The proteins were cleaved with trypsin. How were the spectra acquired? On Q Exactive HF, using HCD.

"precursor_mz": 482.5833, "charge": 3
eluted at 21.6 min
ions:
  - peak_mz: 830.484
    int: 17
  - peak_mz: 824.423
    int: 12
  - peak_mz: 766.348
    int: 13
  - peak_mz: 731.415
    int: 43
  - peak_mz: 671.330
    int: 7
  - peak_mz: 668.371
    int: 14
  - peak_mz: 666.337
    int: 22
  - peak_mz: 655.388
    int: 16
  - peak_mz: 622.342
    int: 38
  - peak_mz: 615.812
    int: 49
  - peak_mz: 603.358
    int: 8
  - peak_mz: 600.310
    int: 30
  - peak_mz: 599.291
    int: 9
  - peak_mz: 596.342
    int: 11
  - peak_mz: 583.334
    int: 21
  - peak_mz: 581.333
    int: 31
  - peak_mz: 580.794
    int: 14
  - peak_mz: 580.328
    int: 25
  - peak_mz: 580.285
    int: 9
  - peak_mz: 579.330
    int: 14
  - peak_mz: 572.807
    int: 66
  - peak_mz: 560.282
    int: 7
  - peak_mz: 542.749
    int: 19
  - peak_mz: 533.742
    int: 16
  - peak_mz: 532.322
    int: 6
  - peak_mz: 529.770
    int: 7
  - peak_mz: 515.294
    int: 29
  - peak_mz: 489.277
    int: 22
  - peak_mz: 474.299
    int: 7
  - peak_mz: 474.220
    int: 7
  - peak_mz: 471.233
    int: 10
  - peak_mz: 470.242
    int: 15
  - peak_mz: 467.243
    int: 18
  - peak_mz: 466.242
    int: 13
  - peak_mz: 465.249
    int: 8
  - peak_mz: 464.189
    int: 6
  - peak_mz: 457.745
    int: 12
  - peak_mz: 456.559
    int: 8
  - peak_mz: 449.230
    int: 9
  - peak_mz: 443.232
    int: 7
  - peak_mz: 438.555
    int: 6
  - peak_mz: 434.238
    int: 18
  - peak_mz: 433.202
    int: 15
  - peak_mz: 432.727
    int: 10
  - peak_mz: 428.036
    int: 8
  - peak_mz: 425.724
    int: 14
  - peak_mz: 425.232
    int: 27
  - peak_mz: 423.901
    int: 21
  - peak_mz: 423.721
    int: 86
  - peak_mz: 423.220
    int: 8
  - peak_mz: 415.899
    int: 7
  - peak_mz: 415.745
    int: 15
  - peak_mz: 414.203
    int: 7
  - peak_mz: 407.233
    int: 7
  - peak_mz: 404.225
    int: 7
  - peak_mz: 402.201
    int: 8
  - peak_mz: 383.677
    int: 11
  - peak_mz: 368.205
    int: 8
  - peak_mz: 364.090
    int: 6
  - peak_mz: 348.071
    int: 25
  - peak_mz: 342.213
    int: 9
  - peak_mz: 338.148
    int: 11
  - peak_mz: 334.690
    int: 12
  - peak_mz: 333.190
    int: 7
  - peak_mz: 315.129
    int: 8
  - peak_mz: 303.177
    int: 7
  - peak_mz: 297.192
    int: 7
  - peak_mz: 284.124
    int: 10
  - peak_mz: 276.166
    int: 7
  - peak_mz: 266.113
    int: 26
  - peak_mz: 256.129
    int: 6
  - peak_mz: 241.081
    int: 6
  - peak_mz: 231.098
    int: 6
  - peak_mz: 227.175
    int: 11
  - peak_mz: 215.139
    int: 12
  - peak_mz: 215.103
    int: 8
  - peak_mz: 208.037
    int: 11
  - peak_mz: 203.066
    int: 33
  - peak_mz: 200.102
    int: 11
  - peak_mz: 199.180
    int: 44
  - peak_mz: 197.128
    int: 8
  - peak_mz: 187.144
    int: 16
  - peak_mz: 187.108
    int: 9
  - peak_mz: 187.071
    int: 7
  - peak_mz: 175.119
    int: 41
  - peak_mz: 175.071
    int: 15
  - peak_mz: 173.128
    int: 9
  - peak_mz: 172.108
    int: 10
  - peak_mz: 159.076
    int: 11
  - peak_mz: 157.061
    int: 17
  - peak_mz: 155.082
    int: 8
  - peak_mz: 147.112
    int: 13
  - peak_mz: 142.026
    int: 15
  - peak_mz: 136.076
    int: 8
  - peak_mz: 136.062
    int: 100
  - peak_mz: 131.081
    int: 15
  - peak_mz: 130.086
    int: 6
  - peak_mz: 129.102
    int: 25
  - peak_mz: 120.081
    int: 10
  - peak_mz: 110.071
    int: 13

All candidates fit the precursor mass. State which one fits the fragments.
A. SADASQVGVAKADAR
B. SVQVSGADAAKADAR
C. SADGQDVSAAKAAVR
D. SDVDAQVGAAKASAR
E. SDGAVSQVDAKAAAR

Choice D (SDVDAQVGAAKASAR). How many b and y ions match? 2 for A, 2 for B, 2 for C, 12 for D and 3 for E.

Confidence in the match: 0.99
Annotation:
572.807 → y12^2
731.415 → y8
175.119 → y1
622.342 → y13^2
203.066 → b2
515.294 → y11^2
830.484 → y9
415.745 → y9^2
175.071 → a2
200.102 → internal GAA
284.124 → b3-H2O
342.213 → internal AAKA
603.358 → y6
315.129 → internal DAQ
404.225 → y4
407.233 → y9-NH3^2
333.190 → y3
532.322 → y5